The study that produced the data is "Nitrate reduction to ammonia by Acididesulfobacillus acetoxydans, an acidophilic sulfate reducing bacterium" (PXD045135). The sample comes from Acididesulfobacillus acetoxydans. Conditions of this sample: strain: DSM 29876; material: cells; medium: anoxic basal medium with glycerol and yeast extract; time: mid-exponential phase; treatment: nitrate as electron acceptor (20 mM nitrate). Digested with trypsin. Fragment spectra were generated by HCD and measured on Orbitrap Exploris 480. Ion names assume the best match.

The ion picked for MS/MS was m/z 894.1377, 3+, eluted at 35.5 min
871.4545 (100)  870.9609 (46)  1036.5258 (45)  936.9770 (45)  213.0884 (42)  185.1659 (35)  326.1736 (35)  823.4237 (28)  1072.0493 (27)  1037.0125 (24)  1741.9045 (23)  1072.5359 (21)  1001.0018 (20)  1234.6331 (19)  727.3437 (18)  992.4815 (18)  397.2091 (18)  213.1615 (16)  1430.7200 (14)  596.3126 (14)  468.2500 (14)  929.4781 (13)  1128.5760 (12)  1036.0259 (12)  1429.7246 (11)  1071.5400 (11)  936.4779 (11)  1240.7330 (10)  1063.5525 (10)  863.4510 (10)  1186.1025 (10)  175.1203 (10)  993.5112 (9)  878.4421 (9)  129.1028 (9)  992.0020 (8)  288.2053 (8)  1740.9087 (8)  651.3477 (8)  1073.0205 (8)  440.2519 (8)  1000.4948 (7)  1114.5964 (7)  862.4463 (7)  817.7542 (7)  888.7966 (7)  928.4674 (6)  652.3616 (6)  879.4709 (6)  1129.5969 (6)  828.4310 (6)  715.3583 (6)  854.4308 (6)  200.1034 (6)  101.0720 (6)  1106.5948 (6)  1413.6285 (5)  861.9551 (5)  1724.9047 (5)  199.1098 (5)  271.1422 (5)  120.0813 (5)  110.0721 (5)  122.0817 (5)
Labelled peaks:
| m/z | ion |
|---|---|
| 175.1203 | y1 |
| 288.2053 | y2 |
| 828.4310 | y6 |
| 929.4781 | y7 |
| 1114.5964 | y9 |
| 1429.7246 | y12 |
| 715.3583 | y12++ |
| 1740.9087 | y15 |
| 870.9609 | y15++ |
| 936.4779 | y16++ |
| 1001.0018 | y17++ |
| 1036.5258 | y18++ |
| 1072.0493 | y19++ |
| 1128.5760 | y20++ |
| 1186.1025 | y21++ |
| 1234.6331 | y22++ |
| 213.1615 | b2 |
| 861.9551 | y15-H2O++ |
| 862.4463 | y15-NH3++ |
| 992.0020 | y17-H2O++ |
| 992.4815 | y17-NH3++ |
| 185.1659 | a2 |
| 326.1736 | internal IPD |
| 397.2091 | internal PDLA |
| 468.2500 | internal PDLAA |
| 120.0813 | F immonium |
| 1430.7200 | y12 M+1 |
Proposed sequence: VIPDLAAQ[+0.9840]MPTISNNGKTYTFELR - about even; VIPDLAAQMPTISNN[+0.9840]GKTYTFELR - less likely
Same sequence; the site is what is uncertain.
Organism: Acididesulfobacillus acetoxydans